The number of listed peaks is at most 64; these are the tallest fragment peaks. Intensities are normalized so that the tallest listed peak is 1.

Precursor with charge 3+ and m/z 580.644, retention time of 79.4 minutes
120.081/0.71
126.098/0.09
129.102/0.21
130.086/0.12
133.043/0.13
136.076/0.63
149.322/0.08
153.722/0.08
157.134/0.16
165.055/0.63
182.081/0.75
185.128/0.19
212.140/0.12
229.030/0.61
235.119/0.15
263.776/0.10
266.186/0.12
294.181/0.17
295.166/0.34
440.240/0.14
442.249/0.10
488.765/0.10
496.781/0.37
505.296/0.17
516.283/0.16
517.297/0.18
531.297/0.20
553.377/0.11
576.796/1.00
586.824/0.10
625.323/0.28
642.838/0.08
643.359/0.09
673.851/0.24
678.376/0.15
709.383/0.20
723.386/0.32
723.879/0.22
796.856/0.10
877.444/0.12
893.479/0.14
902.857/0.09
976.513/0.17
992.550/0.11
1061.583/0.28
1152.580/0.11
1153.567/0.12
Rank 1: GDRLPKPDLC(cam)PPVLY (prob. 0.99)
Mods: carbamidomethylation on C10
Molecular formula: C79H126N20O22S
Calculated mass: 1738.9076 Da
Matched intensity: 42%
Bonds covered: 7 of 14
Protein match: Protein-tyrosine kinase 2-beta (PTK2B, Q14289)
Precursor neutral mass: 1738.910 Da
Peptide ends: one end was not made by the enzyme
Fragment ions: 576.796 b10^2+, 182.081 y1, 136.076 immonium Y, 496.781 b9^2+, 295.166 y2, 723.386 b13^2+, 625.323 b11^2+, 673.851 b12^2+, 294.181 int PPV, 440.240 b8^2+, 133.043 immonium C(cam), 992.550 b9, 1152.580 b10

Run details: The sample originates from Homo sapiens. Conditions of this sample: material: frontal cortex; clinical group: Alzheimer's disease. Proteolysis: trypsin. Fragment spectra were generated by HCD and measured on Orbitrap Eclipse.